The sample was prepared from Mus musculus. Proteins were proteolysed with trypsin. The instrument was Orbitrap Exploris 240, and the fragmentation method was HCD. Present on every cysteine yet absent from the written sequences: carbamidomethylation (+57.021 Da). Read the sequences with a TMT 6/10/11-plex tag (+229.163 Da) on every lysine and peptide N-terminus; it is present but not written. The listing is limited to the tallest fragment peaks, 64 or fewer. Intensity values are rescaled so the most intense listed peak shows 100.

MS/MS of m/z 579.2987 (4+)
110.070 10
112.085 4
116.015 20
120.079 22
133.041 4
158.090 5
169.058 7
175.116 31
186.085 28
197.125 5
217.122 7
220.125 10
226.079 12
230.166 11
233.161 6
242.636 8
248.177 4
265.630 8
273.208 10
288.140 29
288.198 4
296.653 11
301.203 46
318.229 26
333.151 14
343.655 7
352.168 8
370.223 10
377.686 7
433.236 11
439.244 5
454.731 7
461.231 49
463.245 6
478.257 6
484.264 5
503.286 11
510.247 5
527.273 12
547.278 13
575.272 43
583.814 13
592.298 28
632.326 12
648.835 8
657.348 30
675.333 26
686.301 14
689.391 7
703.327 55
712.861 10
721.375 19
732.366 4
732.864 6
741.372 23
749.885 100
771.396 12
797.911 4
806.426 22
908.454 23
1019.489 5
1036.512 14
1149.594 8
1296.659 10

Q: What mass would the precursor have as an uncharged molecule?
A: Mass (neutral) 2313.166 Da, computed as (m/z − 1.00728) × 4.

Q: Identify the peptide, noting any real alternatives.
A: ACNQLGQFLQHRETNLR
Probability: 99%

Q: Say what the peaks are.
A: 110.070 [imm. H]; 112.085 [imm. R-17]; 120.079 [imm. F]; 133.041 [imm. C(cam)]; 158.090 [y_1-17]; 175.116 [y_1]; 186.085 [GQ internal]; 230.166 [whole tag]; 273.208 [a_1]; 288.198 [y_2]; 301.203 [b_1]; 333.151 [GQF internal]; 433.236 [a_2]; 454.731 [y_7-17^2]; 461.231 [b_2]; 463.245 [y_7^2]; 503.286 [y_4]; 527.273 [y_8^2]; 547.278 [a_3]; 575.272 [b_3]; 583.814 [y_9^2]; 632.326 [y_5]; 648.835 [y_10-17^2]; 657.348 [y_10^2]; 675.333 [a_4]; 686.301 [b_4-17]; 703.327 [b_4]; 712.861 [y_11-17^2]; 721.375 [y_11^2]; 741.372 [y_12-17^2]; 749.885 [y_12^2]; 771.396 [y_6-17]; 797.911 [y_13-17^2]; 806.426 [y_13^2]; 908.454 [y_7-17]; 1036.512 [y_8-17]; 1149.594 [y_9-17]; 1296.659 [y_10-17]

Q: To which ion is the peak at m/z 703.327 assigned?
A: m/z: 703.327 | Ion: b_4 | Description: the first 4 residues (ACNQ), charge 1+